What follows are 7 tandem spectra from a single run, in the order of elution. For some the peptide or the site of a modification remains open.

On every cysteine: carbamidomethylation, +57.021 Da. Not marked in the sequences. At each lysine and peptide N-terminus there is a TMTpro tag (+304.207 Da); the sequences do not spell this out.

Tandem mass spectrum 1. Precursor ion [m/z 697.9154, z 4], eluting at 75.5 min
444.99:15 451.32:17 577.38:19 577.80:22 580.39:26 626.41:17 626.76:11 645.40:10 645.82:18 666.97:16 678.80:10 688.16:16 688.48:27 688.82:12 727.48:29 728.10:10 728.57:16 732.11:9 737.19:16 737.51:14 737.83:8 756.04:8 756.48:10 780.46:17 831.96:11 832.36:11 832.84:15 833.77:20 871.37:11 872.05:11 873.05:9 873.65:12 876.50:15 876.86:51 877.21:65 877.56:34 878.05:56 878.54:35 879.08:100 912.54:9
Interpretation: KYKPWNFGQFEK
Confidence in the match: high
Precursor error: +3.8 ppm | Bond coverage: 6 of 11
Peaks accounted for:
451.32 y1+
580.39 y2+
727.48 y3+
912.54 y5+
737.51 b1+
666.97 b3++

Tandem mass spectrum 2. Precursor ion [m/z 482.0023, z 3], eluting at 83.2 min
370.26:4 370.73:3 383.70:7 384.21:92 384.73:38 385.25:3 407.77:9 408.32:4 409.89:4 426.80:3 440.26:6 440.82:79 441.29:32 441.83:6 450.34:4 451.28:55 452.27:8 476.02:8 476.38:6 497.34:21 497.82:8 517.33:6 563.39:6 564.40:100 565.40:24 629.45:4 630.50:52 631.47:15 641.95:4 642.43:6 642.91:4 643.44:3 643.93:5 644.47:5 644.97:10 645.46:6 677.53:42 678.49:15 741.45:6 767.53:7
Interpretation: VLLHLLK
Confidence in the match: medium
Peaks accounted for:
451.28 y1+
564.40 y2+
677.53 y3+
407.77 y4++
517.33 b2+
630.50 b3+
767.53 b4+
384.21 b4++
440.82 b5++
497.34 b6++
476.02 parent-H2O+++
452.27 y1+ isotope
565.40 y2+ isotope
631.47 b3+ isotope
678.49 y3+ isotope

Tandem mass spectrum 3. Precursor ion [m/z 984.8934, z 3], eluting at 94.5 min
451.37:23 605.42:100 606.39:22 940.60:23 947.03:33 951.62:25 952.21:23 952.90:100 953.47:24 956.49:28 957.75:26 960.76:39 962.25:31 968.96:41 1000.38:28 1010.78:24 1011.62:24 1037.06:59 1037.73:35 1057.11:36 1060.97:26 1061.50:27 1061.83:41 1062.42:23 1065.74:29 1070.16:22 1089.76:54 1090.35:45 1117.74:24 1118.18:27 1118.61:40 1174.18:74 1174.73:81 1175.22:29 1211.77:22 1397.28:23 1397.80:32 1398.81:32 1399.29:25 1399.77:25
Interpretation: ASQGISSYLNWFQQKPGK isolated at M+1
Confidence in the match: low
Peaks accounted for:
451.37 y1+
605.42 y3+
1037.73 y4+
1211.77 b9+
1174.18 b15++

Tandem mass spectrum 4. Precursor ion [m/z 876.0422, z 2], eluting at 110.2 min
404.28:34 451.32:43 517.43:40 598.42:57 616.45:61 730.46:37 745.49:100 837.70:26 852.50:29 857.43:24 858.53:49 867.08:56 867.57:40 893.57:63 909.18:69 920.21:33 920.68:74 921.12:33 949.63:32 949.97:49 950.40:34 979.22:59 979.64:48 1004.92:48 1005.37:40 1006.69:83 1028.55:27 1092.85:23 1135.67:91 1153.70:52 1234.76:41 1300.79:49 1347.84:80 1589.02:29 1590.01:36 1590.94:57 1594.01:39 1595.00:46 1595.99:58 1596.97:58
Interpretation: VLVNYIFFK
Confidence in the match: high
Precursor error: +1.1 ppm | Bond coverage: 8 of 8
Peaks accounted for:
451.32 y1+
598.42 y2+
745.49 y3+
858.53 y4+
1135.67 y6+
1234.76 y7+
1347.84 y8+
404.28 b1+
517.43 b2+
616.45 b3+
730.46 b4+
893.57 b5+
1006.69 b6+
1153.70 b7+
1300.79 b8+
867.08 parent-H2O++

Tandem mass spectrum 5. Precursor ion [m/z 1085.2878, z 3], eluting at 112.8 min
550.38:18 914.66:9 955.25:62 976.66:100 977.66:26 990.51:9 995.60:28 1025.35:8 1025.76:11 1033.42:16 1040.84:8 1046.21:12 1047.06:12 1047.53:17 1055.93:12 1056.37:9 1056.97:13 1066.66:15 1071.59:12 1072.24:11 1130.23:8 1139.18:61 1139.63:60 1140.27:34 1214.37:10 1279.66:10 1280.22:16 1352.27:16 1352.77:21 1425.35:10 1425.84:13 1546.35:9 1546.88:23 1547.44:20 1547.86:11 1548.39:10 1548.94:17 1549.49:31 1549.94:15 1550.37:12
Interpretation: VGQLLVCNCIFRNTLAIPLTDVK isolated at M+1
Confidence in the match: medium
Peaks accounted for:
550.38 y2+
976.66 y6+
1033.42 y15++
1425.35 y22++
914.66 b6+
990.51 b14++
1047.53 b15++
1139.18 b17++
1352.27 b21++
1071.59 y7-H2O+
1130.23 b17-H2O++
977.66 y6+ isotope

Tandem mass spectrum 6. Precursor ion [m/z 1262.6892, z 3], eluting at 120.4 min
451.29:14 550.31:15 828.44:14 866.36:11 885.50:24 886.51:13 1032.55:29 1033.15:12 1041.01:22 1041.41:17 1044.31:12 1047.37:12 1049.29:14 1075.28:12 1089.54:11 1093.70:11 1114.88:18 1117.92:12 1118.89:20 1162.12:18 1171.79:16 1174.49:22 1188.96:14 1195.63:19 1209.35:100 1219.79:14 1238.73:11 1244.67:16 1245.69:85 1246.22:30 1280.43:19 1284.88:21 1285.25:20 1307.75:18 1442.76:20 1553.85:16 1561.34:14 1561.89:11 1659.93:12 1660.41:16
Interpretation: M[+15.9949]VVGASGGTQITTATALAIIYNLWFGYDVK isolated at M+1
Confidence in the match: very low
Could also be: M[+15.9949]VVGASGGTQ[+0.9840]ITTATALAIIYNLWFGYDVK - very low; M[+15.9949]VVGASGGTQITTATALAIIYN[+0.9840]LWFGYDVK - very low
A deamidated peptide is hard to tell from a heavier isotope of the unmodified one.
Peaks accounted for under the best match:
451.29 y1+
550.31 y2+
828.44 y4+
885.50 y5+
1032.55 y6+
1089.54 b20++
1280.43 y20-H2O++
886.51 y5+ isotope

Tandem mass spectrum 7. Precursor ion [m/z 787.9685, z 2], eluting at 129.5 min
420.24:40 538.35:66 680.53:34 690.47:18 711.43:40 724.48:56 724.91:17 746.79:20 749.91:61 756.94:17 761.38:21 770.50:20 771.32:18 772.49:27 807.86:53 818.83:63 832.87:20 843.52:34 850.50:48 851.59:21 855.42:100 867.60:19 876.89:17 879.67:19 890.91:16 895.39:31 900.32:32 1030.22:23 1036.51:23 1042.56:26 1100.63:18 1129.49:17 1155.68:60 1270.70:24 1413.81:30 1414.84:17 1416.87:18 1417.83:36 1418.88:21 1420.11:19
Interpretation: DLFGIWSK isolated at M+1
Confidence in the match: fairly high
Bond coverage: 4 of 7
Peaks accounted for:
538.35 y2+
724.48 y3+
420.24 b1+
680.53 b3+
850.50 b5+
1036.51 b6+
851.59 b5+ isotope

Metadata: Taxon: Macaca mulatta. Adult male rhesus macaques consumed daily THC edibles with stepwise dose increases, then stopped THC; each animal served as its own control. Seminal fluid was sampled before THC, at moderate and heavy THC doses, and after discontinuation, and compared by TMT quantitative proteomics. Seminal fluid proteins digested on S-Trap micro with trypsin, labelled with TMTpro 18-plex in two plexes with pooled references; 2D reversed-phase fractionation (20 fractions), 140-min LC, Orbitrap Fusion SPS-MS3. The sample: run type: fraction series; material: seminal fluid; mixed conditions: pre-THC, moderate THC, heavy THC and post-discontinuation samples plus pooled reference. Proteins were proteolysed with trypsin. Data were collected on Orbitrap Fusion. Expect fragment mass errors of up to 0.5 m/z.